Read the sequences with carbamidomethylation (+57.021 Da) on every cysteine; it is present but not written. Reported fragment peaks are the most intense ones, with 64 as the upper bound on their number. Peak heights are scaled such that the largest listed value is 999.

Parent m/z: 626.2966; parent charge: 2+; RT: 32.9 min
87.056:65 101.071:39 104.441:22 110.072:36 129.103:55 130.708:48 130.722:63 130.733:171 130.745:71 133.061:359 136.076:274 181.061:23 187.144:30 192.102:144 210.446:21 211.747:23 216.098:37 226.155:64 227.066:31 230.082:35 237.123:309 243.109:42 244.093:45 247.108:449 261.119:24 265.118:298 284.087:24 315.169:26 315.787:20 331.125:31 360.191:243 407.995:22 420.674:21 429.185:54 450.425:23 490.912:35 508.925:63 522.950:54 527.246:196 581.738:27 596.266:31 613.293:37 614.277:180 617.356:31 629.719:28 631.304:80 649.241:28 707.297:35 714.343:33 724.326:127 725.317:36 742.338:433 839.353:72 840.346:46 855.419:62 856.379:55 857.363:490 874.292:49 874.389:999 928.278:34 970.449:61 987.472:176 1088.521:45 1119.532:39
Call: YTIPKDADSQN
ID confidence: firm
Competing matches: none
Modified residues: none | Formula: C53H82N14O21 | Monoisotopic mass: 1250.5779 Da | Share of listed intensity explained: 67% | Bonds covered: 6 of 10 | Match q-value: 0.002 | From protein: Coatomer subunit alpha (COPA, P53621)
Peak identities: 87.056 = Imm-N; 101.071 = Imm-Q; 133.061 = y1; 136.076 = Imm-Y; 216.098 = internal SQ; 226.155 = internal PK; 237.123 = a2; 243.109 = y2-H2O; 244.093 = y2-NH3; 247.108 = b2-H2O; 261.119 = y2; 265.118 = b2; 331.125 = y3-NH3; 360.191 = b3-H2O; 429.185 = y8-NH3^2+; 527.246 = internal PKDAD; 614.277 = internal PKDADS; 649.241 = y6; 856.379 = y8-H2O; 857.363 = y8-NH3; 874.389 = y8; 970.449 = y9-NH3; 987.472 = y9; 1088.521 = y10; 1119.532 = b10

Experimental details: The biological source of the sample is Homo sapiens. Experimental condition: strain: Fibro-iPSC; material: cells; treatment: untreated; extract: MHC class I immunoprecipitation (W6/32). Protease digestion: not performed. Acquisition was done on Q Exactive HF.